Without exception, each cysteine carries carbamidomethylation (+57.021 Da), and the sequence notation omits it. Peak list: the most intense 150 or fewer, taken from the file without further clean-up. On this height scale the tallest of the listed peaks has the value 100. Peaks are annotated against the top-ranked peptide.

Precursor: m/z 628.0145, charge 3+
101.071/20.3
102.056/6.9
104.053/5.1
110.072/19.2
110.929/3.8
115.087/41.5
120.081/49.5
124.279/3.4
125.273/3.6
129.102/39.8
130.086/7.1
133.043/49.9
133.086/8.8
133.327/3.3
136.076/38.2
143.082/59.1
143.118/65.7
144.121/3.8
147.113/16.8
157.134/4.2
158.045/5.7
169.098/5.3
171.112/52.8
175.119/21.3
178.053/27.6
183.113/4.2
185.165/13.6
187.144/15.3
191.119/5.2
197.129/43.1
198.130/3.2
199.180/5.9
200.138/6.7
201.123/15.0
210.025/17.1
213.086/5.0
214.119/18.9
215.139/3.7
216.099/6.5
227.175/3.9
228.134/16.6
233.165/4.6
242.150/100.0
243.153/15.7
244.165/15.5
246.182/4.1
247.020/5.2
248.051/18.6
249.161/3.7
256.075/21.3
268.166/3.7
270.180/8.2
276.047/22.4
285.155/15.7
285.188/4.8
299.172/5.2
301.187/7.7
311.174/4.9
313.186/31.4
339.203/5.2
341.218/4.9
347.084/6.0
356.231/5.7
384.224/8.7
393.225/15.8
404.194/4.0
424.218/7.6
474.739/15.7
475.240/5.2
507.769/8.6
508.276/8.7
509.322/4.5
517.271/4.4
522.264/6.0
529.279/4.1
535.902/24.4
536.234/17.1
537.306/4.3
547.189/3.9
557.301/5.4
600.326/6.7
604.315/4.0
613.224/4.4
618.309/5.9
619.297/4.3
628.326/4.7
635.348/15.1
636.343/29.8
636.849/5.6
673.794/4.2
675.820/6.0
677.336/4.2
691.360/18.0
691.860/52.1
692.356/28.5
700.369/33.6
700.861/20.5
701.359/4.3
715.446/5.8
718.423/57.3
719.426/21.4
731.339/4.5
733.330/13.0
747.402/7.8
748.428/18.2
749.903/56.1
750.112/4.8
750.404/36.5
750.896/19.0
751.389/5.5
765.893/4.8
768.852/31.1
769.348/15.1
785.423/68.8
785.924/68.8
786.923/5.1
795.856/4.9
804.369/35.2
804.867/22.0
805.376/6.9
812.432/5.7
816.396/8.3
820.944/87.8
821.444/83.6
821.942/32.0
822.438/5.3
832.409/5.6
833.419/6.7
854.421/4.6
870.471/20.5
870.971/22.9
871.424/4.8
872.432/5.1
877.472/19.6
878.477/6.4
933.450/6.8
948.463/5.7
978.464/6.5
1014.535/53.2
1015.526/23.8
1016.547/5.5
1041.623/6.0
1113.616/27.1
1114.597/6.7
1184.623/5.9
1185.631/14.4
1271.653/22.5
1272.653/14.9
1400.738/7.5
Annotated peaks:
| m/z | ion |
|---|---|
| 175.119 | y1 |
| 393.225 | y3 |
| 522.264 | y4 |
| 635.348 | y5 |
| 748.428 | y6 |
| 877.472 | y7 |
| 1014.535 | y8 |
| 507.769 | y8^2+ |
| 1113.616 | y9 |
| 557.301 | y9^2+ |
| 1184.623 | y10 |
| 1271.653 | y11 |
| 636.343 | y11^2+ |
| 700.369 | y12^2+ |
| 749.903 | y13^2+ |
| 785.423 | y14^2+ |
| 820.944 | y15^2+ |
| 870.471 | y16^2+ |
| 143.082 | b2 |
| 242.150 | b3 |
| 313.186 | b4 |
| 384.224 | b5 |
| 691.360 | y12-18^2+ |
| 691.860 | y12-17^2+ |
| 812.432 | y15-17^2+ |
| 115.087 | a2 |
| 356.231 | a5 |
| 143.118 | internal AV-28 |
| 171.112 | internal AV |
| 199.180 | internal LL-28 |
| 200.138 | internal VQ-28 |
| 216.099 | internal QS |
| 227.175 | internal LL |
| 228.134 | internal VQ |
| 299.172 | internal AVQ |
| 341.218 | internal VAAV |
| 101.071 | Imm-Q |
| 102.056 | Imm-E |
| 110.072 | Imm-H |
| 120.081 | Imm-F |
| 144.121 | internal AV-28 M+1 |
| 243.153 | b3 M+1 |
| 636.849 | y11^2+ M+1 |
| 692.356 | y12-17^2+ M+1 |
| 750.404 | y13^2+ M+1 |
| 785.924 | y14^2+ M+1 |
| 821.444 | y15^2+ M+1 |
| 821.942 | y15^2+ M+2 |
| 822.438 | y15^2+ M+3 |
| 870.971 | y16^2+ M+1 |
| 878.477 | y7 M+1 |
| 1272.653 | y11 M+1 |
Rank 1: AAVAAVQSAVHELLEFAR (prob. 0.99)
Chemical formula: C84H136N24O25 | Precursor error: +5.7 ppm | Explained intensity: 57% | Backbone bonds with an ion: 15 of 17 | Organism: Homo sapiens | Observed mass: 1881.022 Da | Order not fixed by the main ion series: F16-A17

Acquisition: The material is from Homo sapiens. Experimental condition: strain: HUVEC; material: endothelial cell lysate immunoprecipitate; treatment: VEGF; time: 60 min; method: nanoLC-MS/MS Q Exactive, label-free DDA. Precursors were fragmented using HCD.